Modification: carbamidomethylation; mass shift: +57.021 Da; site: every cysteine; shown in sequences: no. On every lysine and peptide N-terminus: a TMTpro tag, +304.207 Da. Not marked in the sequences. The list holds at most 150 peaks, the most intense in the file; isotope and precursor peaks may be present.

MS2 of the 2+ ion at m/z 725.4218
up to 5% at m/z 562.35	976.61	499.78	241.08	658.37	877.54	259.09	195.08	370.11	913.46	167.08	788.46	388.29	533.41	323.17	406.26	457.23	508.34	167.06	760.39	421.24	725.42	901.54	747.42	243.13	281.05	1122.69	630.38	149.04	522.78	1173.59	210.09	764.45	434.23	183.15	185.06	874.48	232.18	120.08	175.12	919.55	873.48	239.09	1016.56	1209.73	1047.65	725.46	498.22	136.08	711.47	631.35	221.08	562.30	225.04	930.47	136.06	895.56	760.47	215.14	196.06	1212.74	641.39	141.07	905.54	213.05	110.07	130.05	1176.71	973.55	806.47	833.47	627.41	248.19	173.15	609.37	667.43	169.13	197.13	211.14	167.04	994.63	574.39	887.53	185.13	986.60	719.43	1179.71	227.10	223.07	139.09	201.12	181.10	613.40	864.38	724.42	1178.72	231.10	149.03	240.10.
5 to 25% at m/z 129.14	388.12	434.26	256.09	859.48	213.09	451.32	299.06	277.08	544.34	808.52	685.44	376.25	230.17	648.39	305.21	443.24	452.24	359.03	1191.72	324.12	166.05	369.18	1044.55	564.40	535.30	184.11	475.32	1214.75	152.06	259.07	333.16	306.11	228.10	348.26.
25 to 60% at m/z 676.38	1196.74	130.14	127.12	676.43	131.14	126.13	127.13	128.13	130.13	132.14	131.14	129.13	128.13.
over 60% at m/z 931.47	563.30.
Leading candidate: AVS[+79.9663]PFLK - high, 99%
Modified residues: phosphorylation on S3
Formula: C53[13C]14H111N10[15N]4O18P
Calculated monoisotopic mass: 1448.8289 Da
Explained intensity: 38%
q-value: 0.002
Protein: AT-rich interactive domain-containing protein 5A (Arid5a, Q3U108)
Position in protein: 456-462
Taxon: Mus musculus
Neutral mass: 1448.829 Da
Order not fixed by the main ion series: none
Fragment ions: 451.32 [y1], 564.40 [y2], 711.47 [y3], 808.52 [y4], 376.25 [b1], 475.32 [b2], 877.54 [y5-H3PO4], 976.61 [y6-H3PO4], 544.34 [b3-H3PO4], 641.39 [b4-H3PO4], 788.46 [b5-H3PO4], 901.54 [b6-H3PO4], 348.26 [a1], 676.43 [prec-H3PO4^2], 725.42 [prec^2], 120.08 [Imm-F], 305.21 [tag ion], 126.13 [tag reporter], 127.12 [tag reporter], 127.13 [tag reporter], 128.13 [tag reporter], 128.13 [tag reporter], 129.13 [tag reporter], 129.14 [tag reporter], 130.13 [tag reporter], 130.14 [tag reporter], 131.14 [tag reporter], 131.14 [tag reporter], 132.14 [tag reporter]

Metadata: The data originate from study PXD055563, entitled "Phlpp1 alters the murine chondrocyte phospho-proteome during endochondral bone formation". Sample species: Mus musculus. Conditions of this sample: material: chondrocytes; extract: phosphopeptide enriched (Fe-NTA); fraction: 07. The digest was prepared with trypsin. Instrument = Orbitrap Fusion Lumos.